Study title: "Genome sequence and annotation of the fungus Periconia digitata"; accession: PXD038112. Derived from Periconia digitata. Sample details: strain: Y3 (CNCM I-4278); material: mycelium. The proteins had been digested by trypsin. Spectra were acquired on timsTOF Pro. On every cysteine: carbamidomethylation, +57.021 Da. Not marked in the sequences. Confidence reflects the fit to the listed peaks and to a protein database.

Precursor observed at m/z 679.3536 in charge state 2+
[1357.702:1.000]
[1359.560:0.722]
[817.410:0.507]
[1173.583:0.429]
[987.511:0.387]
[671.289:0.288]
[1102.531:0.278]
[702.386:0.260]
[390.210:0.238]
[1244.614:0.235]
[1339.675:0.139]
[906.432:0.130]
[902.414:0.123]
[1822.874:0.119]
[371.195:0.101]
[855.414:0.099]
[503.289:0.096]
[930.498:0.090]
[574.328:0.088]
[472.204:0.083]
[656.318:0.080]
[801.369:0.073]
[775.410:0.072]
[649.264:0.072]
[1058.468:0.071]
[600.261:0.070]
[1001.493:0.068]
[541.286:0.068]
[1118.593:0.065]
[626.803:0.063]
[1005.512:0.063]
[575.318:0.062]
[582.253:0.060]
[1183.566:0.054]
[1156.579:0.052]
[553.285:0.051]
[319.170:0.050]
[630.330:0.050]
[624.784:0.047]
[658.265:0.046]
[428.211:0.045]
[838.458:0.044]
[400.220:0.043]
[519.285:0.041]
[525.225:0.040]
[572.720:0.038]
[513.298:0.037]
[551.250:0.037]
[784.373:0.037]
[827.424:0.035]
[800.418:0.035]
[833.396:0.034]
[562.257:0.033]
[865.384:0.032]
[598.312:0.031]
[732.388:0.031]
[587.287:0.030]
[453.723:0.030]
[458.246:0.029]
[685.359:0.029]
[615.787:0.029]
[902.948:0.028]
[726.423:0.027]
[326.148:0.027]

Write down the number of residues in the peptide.
Residues: 14.

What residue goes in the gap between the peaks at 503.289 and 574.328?
Here the gap is 71.039, a match for alanine (A) with its residue mass of 71.037.

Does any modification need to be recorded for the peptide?
No.

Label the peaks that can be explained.
y3 +GSR 319.170 | y4 +A 390.210 | y5 +I 503.289 | y6 +A 574.328 | y7 +Q 702.386 | y8 +D 817.410 | y9 +L 930.498 | y10 +G 987.511 | y11 +D 1102.531 | y12 +A 1173.583 | y12²⁺ 587.287 | y13 +A 1244.614 | b4 371.195 | b5 +G 428.211 | b6 +L 541.286 | b7 +D 656.318 | b8 +Q 784.373 | b9 +A 855.414 | b13 1183.566 | y7-NH3 685.359 | a6 513.298 | a9 827.424 | precursor 1357.702

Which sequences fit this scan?
#1 IAADGLDQAIAGSR: very strong, 99%